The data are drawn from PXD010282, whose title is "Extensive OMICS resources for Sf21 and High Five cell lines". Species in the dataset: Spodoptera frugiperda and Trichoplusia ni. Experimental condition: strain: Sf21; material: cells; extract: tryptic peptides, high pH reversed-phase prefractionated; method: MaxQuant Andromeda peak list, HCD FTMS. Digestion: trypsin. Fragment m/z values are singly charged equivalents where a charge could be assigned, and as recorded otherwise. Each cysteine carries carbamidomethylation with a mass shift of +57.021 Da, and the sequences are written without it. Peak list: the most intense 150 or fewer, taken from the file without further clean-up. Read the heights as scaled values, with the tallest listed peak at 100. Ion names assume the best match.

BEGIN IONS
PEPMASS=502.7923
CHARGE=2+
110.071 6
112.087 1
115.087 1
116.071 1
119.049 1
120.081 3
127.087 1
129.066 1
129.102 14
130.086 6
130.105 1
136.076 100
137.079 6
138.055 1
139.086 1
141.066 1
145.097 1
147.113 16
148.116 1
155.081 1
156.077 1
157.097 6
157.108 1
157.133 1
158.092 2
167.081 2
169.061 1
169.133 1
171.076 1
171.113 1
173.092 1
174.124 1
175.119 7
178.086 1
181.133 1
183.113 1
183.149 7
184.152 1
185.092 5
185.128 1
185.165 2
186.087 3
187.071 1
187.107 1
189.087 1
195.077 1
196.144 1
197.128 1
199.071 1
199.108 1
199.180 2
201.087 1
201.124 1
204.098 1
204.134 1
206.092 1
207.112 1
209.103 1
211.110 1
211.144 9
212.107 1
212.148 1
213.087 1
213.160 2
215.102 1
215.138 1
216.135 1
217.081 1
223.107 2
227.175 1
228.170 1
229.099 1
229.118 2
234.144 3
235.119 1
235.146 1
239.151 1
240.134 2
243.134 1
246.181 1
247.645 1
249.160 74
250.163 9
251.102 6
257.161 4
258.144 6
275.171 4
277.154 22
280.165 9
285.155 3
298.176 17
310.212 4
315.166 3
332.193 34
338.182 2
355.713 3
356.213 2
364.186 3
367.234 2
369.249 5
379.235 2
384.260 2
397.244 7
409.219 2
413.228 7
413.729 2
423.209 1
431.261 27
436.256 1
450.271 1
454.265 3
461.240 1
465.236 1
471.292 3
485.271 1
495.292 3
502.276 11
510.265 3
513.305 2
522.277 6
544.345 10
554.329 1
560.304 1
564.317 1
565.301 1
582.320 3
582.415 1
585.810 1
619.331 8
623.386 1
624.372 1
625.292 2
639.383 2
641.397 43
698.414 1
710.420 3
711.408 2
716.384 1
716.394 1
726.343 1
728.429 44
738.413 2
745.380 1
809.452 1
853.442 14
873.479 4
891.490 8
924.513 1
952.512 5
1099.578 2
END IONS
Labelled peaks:
y1 +K: 147.113
y2 +Q: 275.171
y3 +G: 332.193
y4 +V: 431.261
y4++: 216.135
y5 +L: 544.345
y6 +P: 641.397
y7 +S: 728.429
y8 +Y: 891.490
b2 +LY: 277.154
b3 +S: 364.186
b4 +P: 461.240
y1-H2O: 129.102
y1-NH3: 130.086
y2-H2O: 257.161
y2-NH3: 258.144
y3-NH3: 315.166
y6-NH3: 624.372
y7-H2O: 710.420
y7-NH3: 711.408
y7-H2O++: 355.713
y8-H2O: 873.479
a2: 249.160
internal-VG: 157.097
internal-GQ-CO: 158.092
internal-SP-H2O: 167.081
internal-PL-CO: 183.149
internal-SP: 185.092
internal-LV-CO: 185.165
internal-GQ: 186.087
internal-PL: 211.144
internal-LV: 213.160
internal-YS-CO: 223.107
internal-YS: 251.102
internal-SPL-H2O: 280.165
internal-VGQ: 285.155
internal-SPL: 298.176
internal-PLV: 310.212
internal-PLVG: 367.234
internal-SPLV: 397.244
internal-PLVGQ: 495.292
imm(Y): 136.076
y1-H2O 13C: 130.105
imm(Y) 13C: 137.079
y1 13C: 148.116
internal-PL-CO 13C: 184.152
internal-PL 13C: 212.148
a2 13C: 250.163
y7-H2O++ 13C: 356.213
Possible peptides:
- LYSPLVGQK (very high)
Molecular formula: C47H77N11O13 | Precursor error: -0.2 ppm | Share of listed intensity explained: 77% | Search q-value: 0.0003 | Neutral mass: 1003.570 Da | Order not shown by the fragments: none